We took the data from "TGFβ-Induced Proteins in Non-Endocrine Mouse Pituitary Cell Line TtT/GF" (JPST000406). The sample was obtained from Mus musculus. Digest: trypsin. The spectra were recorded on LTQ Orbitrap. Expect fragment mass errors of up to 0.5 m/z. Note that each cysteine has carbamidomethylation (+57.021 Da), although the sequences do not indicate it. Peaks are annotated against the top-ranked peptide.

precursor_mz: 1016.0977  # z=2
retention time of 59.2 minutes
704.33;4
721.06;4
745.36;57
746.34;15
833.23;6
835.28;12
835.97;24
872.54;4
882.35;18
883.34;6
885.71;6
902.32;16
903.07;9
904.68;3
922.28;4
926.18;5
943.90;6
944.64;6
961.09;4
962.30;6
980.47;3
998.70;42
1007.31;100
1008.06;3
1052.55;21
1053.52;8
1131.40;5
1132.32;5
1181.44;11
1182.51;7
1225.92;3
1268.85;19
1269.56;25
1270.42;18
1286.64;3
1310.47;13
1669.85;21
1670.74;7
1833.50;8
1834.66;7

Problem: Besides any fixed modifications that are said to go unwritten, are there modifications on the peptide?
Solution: Yes. Mods: a heavy SILAC label on K3 and a heavy SILAC label on R17.

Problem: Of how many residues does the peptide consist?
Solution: 17 residues in total.

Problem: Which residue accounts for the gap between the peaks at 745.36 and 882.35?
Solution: The peaks are 136.99 apart, matching histidine (H) with residue mass 137.06.

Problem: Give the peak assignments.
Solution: 745.36: y6, 882.35: y7 +H, 1052.55: y9 +GL, 1181.44: y10 +E, 1310.47: y11 +E, 1669.85: y14 +PYV, 835.97: y14++, 902.32: y15++ +K(+6), 721.06: b6, 1286.64: b11, 704.33: b6-NH3, 833.23: b7-NH3, 962.30: b8-NH3, 1131.40: b10-H2O, 1269.56: b11-NH3, 1007.31: p-H2O++, 746.34: y6 13C, 883.34: y7 13C, 1053.52: y9 13C, 1182.51: y10 13C, 1270.42: b11-NH3 13C, 1670.74: y14 13C

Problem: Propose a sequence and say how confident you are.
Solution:
* QVK(+6)PYVEEGLHPQIIIR(+6): almost certain

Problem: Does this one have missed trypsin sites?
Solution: None present.